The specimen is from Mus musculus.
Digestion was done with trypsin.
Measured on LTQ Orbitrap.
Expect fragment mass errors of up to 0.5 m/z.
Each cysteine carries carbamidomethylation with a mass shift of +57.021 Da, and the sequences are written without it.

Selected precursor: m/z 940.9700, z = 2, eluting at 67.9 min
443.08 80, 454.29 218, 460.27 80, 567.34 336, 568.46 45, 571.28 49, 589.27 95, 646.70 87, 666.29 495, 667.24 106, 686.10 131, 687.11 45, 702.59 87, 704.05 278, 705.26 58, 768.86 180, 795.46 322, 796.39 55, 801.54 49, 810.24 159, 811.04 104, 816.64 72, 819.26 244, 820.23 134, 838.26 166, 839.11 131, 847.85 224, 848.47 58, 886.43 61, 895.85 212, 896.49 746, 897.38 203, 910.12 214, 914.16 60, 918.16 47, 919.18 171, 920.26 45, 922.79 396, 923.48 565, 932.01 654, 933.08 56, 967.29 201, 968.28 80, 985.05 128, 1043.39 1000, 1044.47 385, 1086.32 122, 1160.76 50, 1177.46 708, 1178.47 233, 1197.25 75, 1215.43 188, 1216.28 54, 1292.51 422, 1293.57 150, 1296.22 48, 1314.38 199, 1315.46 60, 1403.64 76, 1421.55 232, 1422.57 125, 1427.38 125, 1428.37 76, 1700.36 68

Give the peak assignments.
| m/z | ion |
|---|---|
| 454.29 | y3 +CLR[+6.0201] |
| 567.34 | y4 +L |
| 666.29 | y5 +V |
| 795.46 | y6 +E |
| 896.49 | y7 +T |
| 1043.39 | y8 +F |
| 1177.46 | y9 +K[+6.0201] |
| 1292.51 | y10 +D |
| 646.70 | y10^2 |
| 1421.55 | y11 +E |
| 768.86 | y12^2 +D |
| 819.26 | y13^2 +T |
| 847.85 | y14^2 +G |
| 460.27 | b4 |
| 704.05 | b6 +ED |
| 838.26 | b7 +K[+6.0201] |
| 1086.32 | b9 +FT |
| 1215.43 | b10 +E |
| 1314.38 | b11 +V |
| 1427.38 | b12 +L |
| 1403.64 | y11-H2O |
| 571.28 | b5-H2O |
| 686.10 | b6-H2O |
| 967.29 | b8-H2O |
| 1197.25 | b10-H2O |
| 589.27 | b5 or y9^2 |
| 810.24 | a7 or y13-H2O^2 |
| 932.01 | p-H2O^2 |
| 568.46 | y4 M+1 |
| 667.24 | y5 M+1 |
| 687.11 | b6-H2O M+1 |
| 796.39 | y6 M+1 |
| 897.38 | y7 M+1 |
| 1044.47 | y8 M+1 |
| 1178.47 | y9 M+1 |
| 1216.28 | b10 M+1 |
| 1293.57 | y10 M+1 |
| 1315.46 | b11 M+1 |
| 1422.57 | y11 M+1 |
| 1428.37 | b12 M+1 |

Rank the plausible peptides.
WGTDEDK[+6.0201]FTEVLCLR[+6.0201], near certain, 99%